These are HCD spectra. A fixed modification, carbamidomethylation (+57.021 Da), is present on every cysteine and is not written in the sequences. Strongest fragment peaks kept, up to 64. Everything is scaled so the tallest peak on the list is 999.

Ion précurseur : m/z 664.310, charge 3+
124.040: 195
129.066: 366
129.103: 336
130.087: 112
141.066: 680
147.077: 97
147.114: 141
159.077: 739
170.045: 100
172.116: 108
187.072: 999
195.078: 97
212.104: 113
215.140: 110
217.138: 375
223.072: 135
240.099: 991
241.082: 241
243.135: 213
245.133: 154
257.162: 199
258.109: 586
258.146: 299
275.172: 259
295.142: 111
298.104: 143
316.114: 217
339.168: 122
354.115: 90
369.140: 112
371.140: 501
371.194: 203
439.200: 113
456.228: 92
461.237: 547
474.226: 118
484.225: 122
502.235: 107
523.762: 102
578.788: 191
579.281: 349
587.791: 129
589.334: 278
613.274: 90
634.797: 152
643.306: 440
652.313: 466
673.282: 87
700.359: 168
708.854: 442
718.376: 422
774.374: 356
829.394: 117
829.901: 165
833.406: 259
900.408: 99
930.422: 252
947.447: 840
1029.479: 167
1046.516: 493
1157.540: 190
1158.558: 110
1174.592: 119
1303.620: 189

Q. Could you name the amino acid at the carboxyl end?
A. That is lysine (K).

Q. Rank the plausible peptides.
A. GEEQMIEQVNDEKGEQK, 99%

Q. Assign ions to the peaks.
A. 129.103 (y1-H2O), 130.087 (y1-NH3), 147.114 (y1), 159.077 (a2), 187.072 (b2), 215.140 (internal IE-CO), 217.138 (internal MI-CO), 240.099 (internal EQ-H2O), 243.135 (internal IE), 245.133 (internal MI), 257.162 (y2-H2O), 258.109 (internal EQ), 258.146 (y2-NH3), 275.172 (y2), 298.104 (b3-H2O), 316.114 (b3), 371.194 (internal IEQ), 461.237 (y4), 474.226 (y8++), 502.235 (internal EQMI), 523.762 (y9++), 578.788 (y10-H2O++), 579.281 (y10-NH3++), 587.791 (y10++), 589.334 (y5), 643.306 (y11-H2O++), 652.313 (y11++), 700.359 (y6-H2O), 708.854 (y12++), 718.376 (y6), 774.374 (y13++), 829.394 (y14-H2O++), 829.901 (y14-H2O++ isotope), 833.406 (y7), 930.422 (y8-NH3), 947.447 (y8), 1046.516 (y9), 1157.540 (y10-NH3), 1303.620 (y11)

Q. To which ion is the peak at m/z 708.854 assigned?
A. That peak, m/z 708.854, is y12++: the last 12 residues (IEQVNDEKGEQK), charge 2+.

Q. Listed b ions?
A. b2 and b3.

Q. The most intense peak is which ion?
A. Peak m/z 187.072 -> b2: the first 2 residues (GE), charge 1+.

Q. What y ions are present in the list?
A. y1, y2, y4, y5, y6, y7, y8, y9, y10, y11, y12 and y13.